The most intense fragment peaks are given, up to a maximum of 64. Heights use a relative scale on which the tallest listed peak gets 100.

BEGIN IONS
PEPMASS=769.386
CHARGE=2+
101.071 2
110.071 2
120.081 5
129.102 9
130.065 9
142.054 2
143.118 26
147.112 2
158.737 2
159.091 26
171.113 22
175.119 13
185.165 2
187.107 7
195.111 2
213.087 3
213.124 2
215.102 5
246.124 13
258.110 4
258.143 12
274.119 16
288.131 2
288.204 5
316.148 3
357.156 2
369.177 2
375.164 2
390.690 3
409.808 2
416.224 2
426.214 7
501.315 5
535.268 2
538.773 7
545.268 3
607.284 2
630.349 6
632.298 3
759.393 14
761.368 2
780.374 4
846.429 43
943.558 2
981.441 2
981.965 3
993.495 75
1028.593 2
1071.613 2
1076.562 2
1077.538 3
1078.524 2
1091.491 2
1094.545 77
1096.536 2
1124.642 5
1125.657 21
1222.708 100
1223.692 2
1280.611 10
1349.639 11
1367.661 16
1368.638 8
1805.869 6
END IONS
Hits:
- AVSWTFSEENVIR - 99%
Modifications: none
Chemical formula: C69H104N18O22
Intensity explained: 66%
Protein match: Thioredoxin-related transmembrane protein 2 (TMX2, Q9Y320)
Residues: 241-253
Taxon: Homo sapiens
Order not shown by the fragments: A1-V2, N10-V11
Explained peaks: 120.081 Imm-F; 143.118 a2; 159.091 Imm-W; 171.113 b2; 175.119 y1; 187.107 int VS; 246.124 int SW-CO; 258.143 b3; 274.119 int SW; 288.131 int WT; 288.204 y2; 357.156 int SWT-H2O; 375.164 int SWT; 426.214 b4-H2O; 501.315 y4; 538.773 y9-H2O²⁺; 545.268 b5; 630.349 y5; 632.298 y10-NH3²⁺; 759.393 y6; 761.368 b7-H2O; 846.429 y7; 993.495 y8; 1077.538 y9-NH3; 1094.545 y9; 1280.611 y10; 1349.639 y11-H2O; 1367.661 y11

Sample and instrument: Source organism: Homo sapiens. Sample conditions: strain: HCT116; material: cells; treatment: DSP crosslinking; extract: immunoprecipitation, on-bead tryptic digest. Digested with trypsin. Instrument of acquisition: Q Exactive Plus. These are deconvoluted peaks, so an ion of higher charge, the precursor included, can appear at its 1+ m/z.